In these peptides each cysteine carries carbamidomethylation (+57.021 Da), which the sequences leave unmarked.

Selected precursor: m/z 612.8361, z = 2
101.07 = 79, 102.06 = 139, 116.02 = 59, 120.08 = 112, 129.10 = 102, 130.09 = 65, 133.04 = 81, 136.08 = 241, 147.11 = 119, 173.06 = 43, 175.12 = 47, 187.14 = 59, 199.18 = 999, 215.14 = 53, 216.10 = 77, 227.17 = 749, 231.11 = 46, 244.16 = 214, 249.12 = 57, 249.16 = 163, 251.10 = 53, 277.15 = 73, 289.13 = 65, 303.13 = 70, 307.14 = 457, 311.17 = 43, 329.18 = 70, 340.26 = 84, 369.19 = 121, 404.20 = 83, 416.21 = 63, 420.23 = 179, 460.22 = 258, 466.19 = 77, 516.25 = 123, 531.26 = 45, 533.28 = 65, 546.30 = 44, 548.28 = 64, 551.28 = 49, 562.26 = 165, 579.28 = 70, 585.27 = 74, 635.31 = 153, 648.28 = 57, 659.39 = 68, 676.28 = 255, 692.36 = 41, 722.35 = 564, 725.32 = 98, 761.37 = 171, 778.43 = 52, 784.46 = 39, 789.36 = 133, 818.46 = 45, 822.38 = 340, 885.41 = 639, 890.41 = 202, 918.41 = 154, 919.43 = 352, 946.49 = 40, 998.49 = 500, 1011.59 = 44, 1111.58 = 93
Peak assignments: 147.11 = y1 +K, 307.14 = y2 +C, 420.23 = y3 +I, 548.28 = y4 +Q, 635.31 = y5 +S, 722.35 = y6 +S, 885.41 = y7 +Y, 998.49 = y8 +L, 1111.58 = y9 +L, 227.17 = b2 +LL, 340.26 = b3 +L, 129.10 = y1-H2O, 130.09 = y1-NH3, 289.13 = y2-H2O, 531.26 = y4-NH3, 199.18 = a2, 216.10 = SQ internal, 249.16 = LY-CO internal, 251.10 = YS internal, 277.15 = LY internal, 303.13 = SSQ internal, 311.17 = SQI-H2O internal, 329.18 = SQI internal, 416.21 = SSQI internal, 466.19 = YSSQ internal, 101.07 = Q immonium, 133.04 = C(cam) immonium, 136.08 = Y immonium
Call: LLLYSSQICK, very high, 99%
Elemental formula: C55H93N13O16S | Calculated mass: 1223.6584 Da | Explained intensity: 60% | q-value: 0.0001 | Protein match: Tyrosine-protein kinase JAK3 (JAK3, P52333) | Location: 926-935 | Protein's organism: Homo sapiens | Observed mass: 1223.658 Da

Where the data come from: Sample: Homo sapiens. The sample: strain: peripheral blood mononuclear cells; material: whole cell lysate; extract: affinity pull-down on immobilised UNC0965 (biotinylated UNC0638). The protease here was trypsin. Instrument for these spectra: Q Exactive. Where isotope peaks gave a fragment's charge, it was converted to its singly charged m/z.